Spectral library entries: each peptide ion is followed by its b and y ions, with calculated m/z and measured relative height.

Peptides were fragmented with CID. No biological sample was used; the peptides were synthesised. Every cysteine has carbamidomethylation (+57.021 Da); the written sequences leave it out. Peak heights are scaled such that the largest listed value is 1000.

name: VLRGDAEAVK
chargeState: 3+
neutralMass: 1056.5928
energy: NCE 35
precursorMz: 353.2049
mz: [812.426, 612.346, 541.309, 517.298, 479.769, 456.251, 446.261, 423.227, 406.717, 371.198, 317.218, 306.677, 271.158, 259.153, 246.181, 213.160, 185.134, 147.113]
intensity: [10, 30, 20, 20, 1000, 20, 50, 450, 20, 40, 110, 30, 30, 10, 10, 30, 70, 30]
assignment: ["b8", "b6", "b5", "y5", "y9++", "b9++", "y4", "y8++", "b8++", "b7++", "y3", "b6++", "b5++", "y5++", "y2", "b2", "b3++", "y1"]

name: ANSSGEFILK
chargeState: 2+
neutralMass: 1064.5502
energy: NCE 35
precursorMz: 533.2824
mz: [919.452, 880.477, 806.368, 793.445, 706.413, 693.284, 649.392, 546.215, 520.349, 497.764, 440.742, 417.173, 373.281, 360.151, 325.200, 273.119, 260.197, 186.087]
intensity: [94, 1000, 83, 469, 688, 21, 104, 42, 156, 177, 94, 21, 83, 52, 62, 146, 167, 385]
assignment: ["b9", "y8", "b8", "y7", "y6", "b7", "y5", "b6", "y4", "y9++", "y8++", "b5", "y3", "b4", "y5++", "b3", "y2", "b2"]

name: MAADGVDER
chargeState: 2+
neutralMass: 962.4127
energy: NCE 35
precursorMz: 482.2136
mz: [832.380, 789.308, 761.342, 690.305, 660.266, 575.278, 545.239, 518.257, 446.170, 419.188, 416.693, 389.149, 381.175, 304.162, 274.122, 203.085, 175.119]
intensity: [270, 20, 1000, 350, 200, 350, 110, 80, 50, 200, 30, 210, 40, 260, 160, 270, 190]
assignment: ["y8", "b8", "y7", "y6", "b7", "y5", "b6", "y4", "b5", "y3", "y8++", "b4", "y7++", "y2", "b3", "b2", "y1"]

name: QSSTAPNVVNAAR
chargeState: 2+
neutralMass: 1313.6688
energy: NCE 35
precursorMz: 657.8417
mz: [1099.585, 1012.553, 911.506, 884.447, 840.469, 785.379, 743.416, 629.373, 550.296, 530.305, 475.215, 456.257, 431.236, 420.738, 404.178, 317.193, 216.098]
intensity: [70, 50, 100, 20, 1000, 10, 20, 30, 20, 160, 80, 30, 110, 110, 20, 20, 20]
assignment: ["y11", "y10", "y9", "b9", "y8", "b8", "y7", "y6", "y11++", "y5", "b5", "y9++", "y4", "y8++", "b4", "y3", "b2"]

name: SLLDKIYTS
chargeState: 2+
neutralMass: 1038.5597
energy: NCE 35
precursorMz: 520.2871
mz: [934.524, 839.451, 833.477, 726.367, 670.413, 483.245, 476.771, 467.766, 429.234, 420.229, 417.242, 370.161, 314.207, 279.168, 207.098, 201.123]
intensity: [530, 820, 490, 930, 100, 190, 210, 1000, 50, 450, 220, 90, 290, 20, 180, 300]
assignment: ["b8", "y7", "b7", "y6", "b6", "y4", "y8++", "b8++", "b4", "y7++", "b7++", "y3", "b3", "b5++", "y2", "b2"]

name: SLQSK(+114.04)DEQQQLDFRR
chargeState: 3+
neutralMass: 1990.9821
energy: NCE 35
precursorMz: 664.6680
mz: [1514.708, 909.442, 902.421, 896.440, 834.458, 832.411, 831.392, 788.895, 773.379, 667.826, 643.802, 610.313, 545.791, 481.762, 478.288, 417.733, 416.214, 329.182, 297.161, 239.648, 201.123]
intensity: [10, 10, 20, 550, 20, 1000, 40, 280, 40, 40, 20, 210, 90, 40, 60, 20, 10, 30, 10, 70, 30]
assignment: ["b12", "b14++", "b7", "y13++", "y6", "y12++", "b13++", "y11++", "b6", "y10++", "b10++", "y9++", "y8++", "y7++", "y3", "y6++", "b4", "b3", "y4++", "y3++", "b2"]

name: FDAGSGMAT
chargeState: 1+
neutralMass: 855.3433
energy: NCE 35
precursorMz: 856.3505
mz: [737.292, 709.282, 666.255, 594.255, 535.215, 523.218, 478.193, 466.197]
intensity: [1000, 50, 470, 120, 40, 50, 30, 10]
assignment: ["b8", "y8", "b7", "y7", "b6", "y6", "b5", "y5"]

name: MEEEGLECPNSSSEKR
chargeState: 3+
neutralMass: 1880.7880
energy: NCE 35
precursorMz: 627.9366
mz: [904.448, 875.881, 818.324, 811.360, 746.838, 689.281, 653.806, 606.321, 597.264, 576.197, 532.743, 519.176, 452.728, 390.133, 303.214, 261.090]
intensity: [20, 310, 20, 1000, 280, 20, 80, 40, 190, 20, 100, 60, 40, 40, 20, 100]
assignment: ["y8", "y15++", "b7", "y14++", "y13++", "b6", "y11++", "y5", "y10++", "b5", "y9++", "b4", "y8++", "b3", "y2", "b2"]

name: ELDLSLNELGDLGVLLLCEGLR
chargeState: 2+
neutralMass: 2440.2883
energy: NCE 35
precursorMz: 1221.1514
mz: [1971.058, 1968.036, 1884.026, 1808.005, 1770.942, 1694.921, 1656.899, 1581.837, 1527.856, 1468.753, 1414.772, 1369.685, 1357.751, 1312.663, 1242.724, 1199.579, 1156.630, 1129.640, 1100.088, 1084.552, 1072.618, 1042.575, 1027.531, 986.033, 973.550, 942.517, 914.447, 885.975, 860.466, 828.953, 785.404, 764.432, 747.382, 707.890, 679.379, 671.361, 634.298, 621.866, 558.277, 474.267, 471.245, 358.161, 345.224]
intensity: [100, 50, 110, 120, 230, 320, 110, 180, 300, 290, 640, 100, 210, 220, 280, 230, 580, 1000, 200, 130, 180, 180, 180, 120, 890, 200, 160, 40, 600, 100, 50, 50, 630, 140, 110, 30, 320, 190, 150, 60, 90, 70, 20]
assignment: ["y18", "b18", "y17", "b17", "y16", "b16", "y15", "b15", "y14", "b14", "y13", "b13", "y12", "b12", "y11", "b11", "y21++", "y10", "y20++", "b10", "y9", "y19++", "b9", "y18++", "y8", "y17++", "b8", "y16++", "y7", "y15++", "b7", "y14++", "y6", "y13++", "y12++", "b6", "y5", "y11++", "b5", "y4", "b4", "b3", "y3"]

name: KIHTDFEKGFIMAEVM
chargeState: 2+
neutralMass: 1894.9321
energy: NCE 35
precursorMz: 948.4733
mz: [897.421, 884.426, 873.948, 871.431, 827.884, 824.414, 759.892, 759.354, 742.388, 724.374, 693.331, 658.854, 595.320, 580.247, 577.783, 379.245]
intensity: [20, 130, 1000, 70, 80, 400, 110, 30, 30, 60, 20, 20, 40, 20, 20, 20]
assignment: ["y8", "y15++", "b15++", "b7", "y14++", "b14++", "b13++", "y13++", "b6", "b12++", "y6", "b11++", "b5", "y5", "y10++", "b3"]